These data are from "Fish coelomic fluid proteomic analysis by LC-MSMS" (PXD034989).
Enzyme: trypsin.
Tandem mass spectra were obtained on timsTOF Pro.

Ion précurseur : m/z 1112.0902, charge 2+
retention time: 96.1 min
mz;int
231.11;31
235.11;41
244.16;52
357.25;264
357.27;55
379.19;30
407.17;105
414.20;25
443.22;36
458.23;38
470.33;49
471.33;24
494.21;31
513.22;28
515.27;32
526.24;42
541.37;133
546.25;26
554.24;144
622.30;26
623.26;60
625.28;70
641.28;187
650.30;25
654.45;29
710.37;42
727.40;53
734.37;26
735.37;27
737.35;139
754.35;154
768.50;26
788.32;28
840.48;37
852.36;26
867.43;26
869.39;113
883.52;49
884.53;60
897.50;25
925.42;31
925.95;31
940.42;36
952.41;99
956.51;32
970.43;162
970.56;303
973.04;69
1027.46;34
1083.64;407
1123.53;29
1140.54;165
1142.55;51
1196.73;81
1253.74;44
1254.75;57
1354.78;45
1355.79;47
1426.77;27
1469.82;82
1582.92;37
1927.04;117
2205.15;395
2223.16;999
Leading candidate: FMQFSLDTGIISDNIAILPK
Certainty: 0.99
PTMs: none | Mass error: +0.1 ppm | Cleavages seen: 17 of 19
Ion assignments:
m/z 244.16: y2
m/z 357.25: y3
m/z 379.19: a3
m/z 407.17: b3
m/z 414.20: int(DNIA)
m/z 470.33: y4
m/z 494.21: int(MQFS)
m/z 526.24: a4
m/z 541.37: y5
m/z 554.24: b4
m/z 623.26: b5-H2O
m/z 641.28: b5
m/z 654.45: y6
m/z 754.35: b6
m/z 768.50: y7
m/z 852.36: b7-NH3
m/z 869.39: b7
m/z 883.52: y8
m/z 952.41: b8-H2O
m/z 970.43: b8
m/z 970.56: y9
m/z 973.04: y18++
m/z 1027.46: b9
m/z 1083.64: y10
m/z 1123.53: b10-NH3
m/z 1140.54: b10
m/z 1196.73: y11
m/z 1253.74: y12
m/z 1254.75: y12 13C
m/z 1354.78: y13
m/z 1355.79: y13 13C
m/z 1469.82: y14
m/z 1582.92: y15
m/z 1927.04: y18-H2O
m/z 2223.16: prec